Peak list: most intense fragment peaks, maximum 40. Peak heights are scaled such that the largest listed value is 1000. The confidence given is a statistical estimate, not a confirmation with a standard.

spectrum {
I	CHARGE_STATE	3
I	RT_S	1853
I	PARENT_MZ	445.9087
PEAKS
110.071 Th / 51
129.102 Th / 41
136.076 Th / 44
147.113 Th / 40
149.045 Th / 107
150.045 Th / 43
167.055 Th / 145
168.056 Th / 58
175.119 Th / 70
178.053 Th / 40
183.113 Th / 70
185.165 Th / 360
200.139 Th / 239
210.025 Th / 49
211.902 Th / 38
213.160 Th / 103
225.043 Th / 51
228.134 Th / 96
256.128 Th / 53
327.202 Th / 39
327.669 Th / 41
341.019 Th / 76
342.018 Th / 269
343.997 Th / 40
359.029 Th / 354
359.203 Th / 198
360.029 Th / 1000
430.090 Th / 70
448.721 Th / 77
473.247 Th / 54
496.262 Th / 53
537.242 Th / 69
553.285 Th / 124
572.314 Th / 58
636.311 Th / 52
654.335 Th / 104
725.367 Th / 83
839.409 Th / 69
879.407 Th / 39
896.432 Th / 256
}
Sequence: LVNLGNATGHPSR
Posterior probability: 99%
Calculated monoisotopic mass: 1334.7055 Da
Mass error: -0.9 ppm
Matched intensity: 35%
Cleavages seen: 10 of 12
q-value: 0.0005
Annotated peaks:
mz,ion
175.119,y1
359.203,y3
496.262,y4
553.285,y5
654.335,y6
327.669,y6 2+
725.367,y7
839.409,y8
896.432,y9
448.721,y9 2+
213.160,b2
327.202,b3
879.407,y9-NH3
185.165,a2
110.071,immonium H

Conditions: The digestion used trypsin.